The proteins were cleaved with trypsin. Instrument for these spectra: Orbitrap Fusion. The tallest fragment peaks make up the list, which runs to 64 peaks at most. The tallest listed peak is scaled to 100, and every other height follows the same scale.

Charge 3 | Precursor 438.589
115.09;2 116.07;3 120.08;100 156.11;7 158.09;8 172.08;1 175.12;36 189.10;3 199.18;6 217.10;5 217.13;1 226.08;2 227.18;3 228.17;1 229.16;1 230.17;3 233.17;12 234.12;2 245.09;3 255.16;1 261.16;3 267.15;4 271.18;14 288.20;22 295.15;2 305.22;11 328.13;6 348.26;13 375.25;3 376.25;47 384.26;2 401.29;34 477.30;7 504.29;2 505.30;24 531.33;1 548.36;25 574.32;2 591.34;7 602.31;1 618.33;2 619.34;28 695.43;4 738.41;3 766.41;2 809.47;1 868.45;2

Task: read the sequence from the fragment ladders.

Precursor at m/z 438.589 and 3+, hence neutral mass 1312.745 Da.

Here is the y series, read from the C-terminus and starting from water plus a proton (19.018):
y1 175.12: +156.10 = R
y2 288.20: +113.08 = L/I
y3 401.29: +113.09 = L/I
y4 548.36: +147.07 = F
y5 695.43: +147.07 = F
y6 809.47: +114.04 = N
Going from the last y ion to the whole peptide (MH+): 504.28 = possibly A + E, or C + P, after taking off the terminal +304.21 (order not shown)

b series from the N-terminal end, starting value H+ (1.007):
b1 376.25: +375.24 = A with the terminal +304.21
b2 505.30: +129.05 = E
b3 619.34: +114.04 = N
b4 766.41: +147.07 = F

The spectrum matches [TMTpro]-AENFFILR, whose calculated mass is 1312.746 Da. The steps do not tell L from I, so the letters chosen there are not shown by the ladders.

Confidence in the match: 99%
Fragment assignments:
120.08,imm F
158.09,y1-17
175.12,y1
199.18,IL-28 internal
227.18,IL internal
233.17,FI-28 internal
261.16,FI internal
267.15,FF-28 internal
271.18,y2-17
288.20,y2
295.15,FF internal
305.22,whole tag
348.26,a1
376.25,b1
384.26,y3-17
401.29,y3
477.30,a2
505.30,b2
531.33,y4-17
548.36,y4
591.34,a3
602.31,b3-17
619.34,b3
695.43,y5
738.41,a4
766.41,b4
809.47,y6